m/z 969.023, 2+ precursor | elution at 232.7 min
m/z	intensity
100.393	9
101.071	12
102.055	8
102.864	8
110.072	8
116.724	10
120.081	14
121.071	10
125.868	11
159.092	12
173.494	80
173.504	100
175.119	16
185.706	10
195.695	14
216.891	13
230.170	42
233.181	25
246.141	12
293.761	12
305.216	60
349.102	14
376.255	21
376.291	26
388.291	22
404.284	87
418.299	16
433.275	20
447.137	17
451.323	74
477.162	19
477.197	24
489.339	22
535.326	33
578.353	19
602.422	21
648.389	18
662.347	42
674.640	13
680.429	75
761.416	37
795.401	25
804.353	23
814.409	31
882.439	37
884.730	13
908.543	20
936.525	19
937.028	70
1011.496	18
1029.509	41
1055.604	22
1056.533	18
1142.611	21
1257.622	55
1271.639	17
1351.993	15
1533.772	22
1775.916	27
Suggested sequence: (+304.21)-VMMESFIDTQK(+304.21), probability 0.99
Chemical formula: C73[13C]14H143N15[15N]4O25S2 | Calculated monoisotopic mass: 1936.0295 Da | Intensity explained: 41% | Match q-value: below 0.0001 | Protein's organism: Mus musculus | Residues whose order the peaks leave open: M3-E4, T9-Q10
Marked peaks:
| m/z | ion |
|---|---|
| 101.071 | Q immonium |
| 102.055 | E immonium |
| 120.081 | F immonium |
| 305.216 | cleaved tag |
| 376.291 | a1 |
| 404.284 | b1 |
| 451.323 | y1 |
| 535.326 | b2 |
| 680.429 | y3 |
| 795.401 | b4 |
| 882.439 | b5 |
| 908.543 | y5 |
| 1011.496 | b6-H2O |
| 1029.509 | b6 |
| 1055.604 | y6 |
| 1142.611 | b7 |
| 1257.622 | b8 |
| 1533.772 | y10 |

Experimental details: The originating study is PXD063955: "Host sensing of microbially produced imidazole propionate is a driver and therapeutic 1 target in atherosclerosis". Organism(s): Mus musculus. The proteins had been digested by trypsin. Mass spectrometer Orbitrap Fusion, fragmentation HCD.